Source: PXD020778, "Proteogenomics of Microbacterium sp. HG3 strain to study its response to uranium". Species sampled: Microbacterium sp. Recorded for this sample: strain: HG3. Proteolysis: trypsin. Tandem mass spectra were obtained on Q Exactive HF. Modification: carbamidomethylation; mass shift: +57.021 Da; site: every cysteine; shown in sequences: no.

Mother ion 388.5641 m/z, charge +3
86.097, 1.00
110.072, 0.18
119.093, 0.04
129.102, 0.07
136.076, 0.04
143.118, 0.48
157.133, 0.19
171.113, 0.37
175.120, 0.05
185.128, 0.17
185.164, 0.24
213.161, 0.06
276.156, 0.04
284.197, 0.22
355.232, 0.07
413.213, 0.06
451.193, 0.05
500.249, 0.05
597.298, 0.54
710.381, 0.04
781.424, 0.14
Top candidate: VAVIAIPSHEK
Match probability: 99%
Mods: none; Molecular formula: C53H90N14O15; Precursor mass error: -0.5 ppm; Bond coverage: 7 of 10; Observed mass: 1162.670 Da; Stretches of unproven order: V1-A2, V3-I4, E10-K11
Peaks accounted for: imm(L/I) 86.10 | imm(H) 110.07 | y1-H2O+ 129.10 | a2+ 143.12 | int(IA-CO) 157.13 | b2+ 171.11 | int(IA) 185.13 | int(VI-CO) 185.16 | int(VI) 213.16 | y2+ 276.16 | int(AVI) 284.20 | int(AVIA) 355.23 | y3+ 413.21 | int(PSHE) 451.19 | y4+ 500.25 | y5+ 597.30 | y6+ 710.38 | y7+ 781.42